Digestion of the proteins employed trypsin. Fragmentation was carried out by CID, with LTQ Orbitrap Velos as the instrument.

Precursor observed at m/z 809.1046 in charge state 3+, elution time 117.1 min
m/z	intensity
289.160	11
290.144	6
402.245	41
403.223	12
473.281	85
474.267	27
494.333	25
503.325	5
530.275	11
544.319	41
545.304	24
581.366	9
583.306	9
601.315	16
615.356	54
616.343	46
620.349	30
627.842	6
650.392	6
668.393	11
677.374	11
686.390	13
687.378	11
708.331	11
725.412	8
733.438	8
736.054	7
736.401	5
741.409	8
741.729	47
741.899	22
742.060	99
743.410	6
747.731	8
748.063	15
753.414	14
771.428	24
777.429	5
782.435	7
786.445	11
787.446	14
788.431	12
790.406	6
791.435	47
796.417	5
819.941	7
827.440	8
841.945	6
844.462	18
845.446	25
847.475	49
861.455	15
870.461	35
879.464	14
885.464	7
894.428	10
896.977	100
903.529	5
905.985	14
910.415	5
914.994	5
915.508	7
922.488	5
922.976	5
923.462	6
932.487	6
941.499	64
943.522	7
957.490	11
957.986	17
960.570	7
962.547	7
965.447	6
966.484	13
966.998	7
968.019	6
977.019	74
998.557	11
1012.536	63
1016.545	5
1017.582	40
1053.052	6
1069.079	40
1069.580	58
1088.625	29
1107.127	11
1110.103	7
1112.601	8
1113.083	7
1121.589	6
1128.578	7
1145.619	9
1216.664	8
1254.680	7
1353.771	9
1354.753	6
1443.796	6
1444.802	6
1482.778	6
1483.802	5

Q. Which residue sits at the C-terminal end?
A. The residue is arginine (R).

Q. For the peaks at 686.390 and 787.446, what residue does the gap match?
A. Gap 101.056: threonine (T), residue mass 101.048.

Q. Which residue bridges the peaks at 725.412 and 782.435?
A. The interval measures 57.023 and matches glycine (G), residue mass 57.021.

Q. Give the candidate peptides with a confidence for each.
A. IAPLVSSGGLDMLVEVGTAAAAINR
Chance of being right: 0.99
Next best: none found

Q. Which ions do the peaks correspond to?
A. 289.160 [y2] | 402.245 [y3] | 473.281 [y4] | 494.333 [b5] | 544.319 [y5] | 581.366 [b6] | 615.356 [y6] | 650.392 [b7-H2O] | 668.393 [b7] | 686.390 [y7] | 725.412 [b8] | 747.731 [y23(3+)] | 748.063 [y23(3+) isotope] | 782.435 [b9] | 787.446 [y8] | 827.440 [y9-NH3] | 841.945 [y17-H2O(2+)] | 844.462 [y9] | 870.461 [y18-H2O(2+)] | 879.464 [y18(2+)] | 922.976 [y19(2+)] | 943.522 [y10] | 957.490 [y20-H2O(2+)] | 957.986 [y20-NH3(2+)] | 966.484 [y20(2+)] | 1112.601 [y23-NH3(2+)] | 1254.680 [b13] | 1482.778 [b15]